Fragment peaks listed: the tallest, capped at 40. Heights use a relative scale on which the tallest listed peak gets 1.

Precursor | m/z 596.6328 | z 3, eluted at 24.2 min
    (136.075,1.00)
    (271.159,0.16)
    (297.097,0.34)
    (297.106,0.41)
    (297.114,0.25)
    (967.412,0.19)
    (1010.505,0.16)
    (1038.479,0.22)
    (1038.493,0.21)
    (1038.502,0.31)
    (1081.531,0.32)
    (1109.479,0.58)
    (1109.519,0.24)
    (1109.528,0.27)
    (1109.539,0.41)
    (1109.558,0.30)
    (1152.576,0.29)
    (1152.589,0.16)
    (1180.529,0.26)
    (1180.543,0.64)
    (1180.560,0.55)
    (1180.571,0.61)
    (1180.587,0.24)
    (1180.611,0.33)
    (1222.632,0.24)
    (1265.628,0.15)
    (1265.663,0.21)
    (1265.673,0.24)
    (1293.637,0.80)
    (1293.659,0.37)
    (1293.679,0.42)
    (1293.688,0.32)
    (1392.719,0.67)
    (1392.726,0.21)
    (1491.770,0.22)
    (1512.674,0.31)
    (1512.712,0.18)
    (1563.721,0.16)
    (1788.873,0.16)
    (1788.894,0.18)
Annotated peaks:
297.106,y2 +YD
1038.479,b9
1109.519,b10 +A
1180.560,b11 +A
1293.637,b12 +I
1392.719,b13 +V
1491.770,b14 +V
1081.531,a10
1265.628,a12
136.075,immonium Y
Ranking: {"APMYYRGAQAAIVVYD": "high, 90%"}
Modifications: none; Calculated monoisotopic mass: 1786.8712 Da; Backbone bonds with an ion: 6 of 15; Measured neutral mass: 1786.877 Da

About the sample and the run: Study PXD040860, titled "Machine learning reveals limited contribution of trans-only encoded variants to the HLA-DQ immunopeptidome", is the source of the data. The sample comes from Homo sapiens. The peptides under study were measured in the absence of a protease digestion step. Instrument: TripleTOF 5600.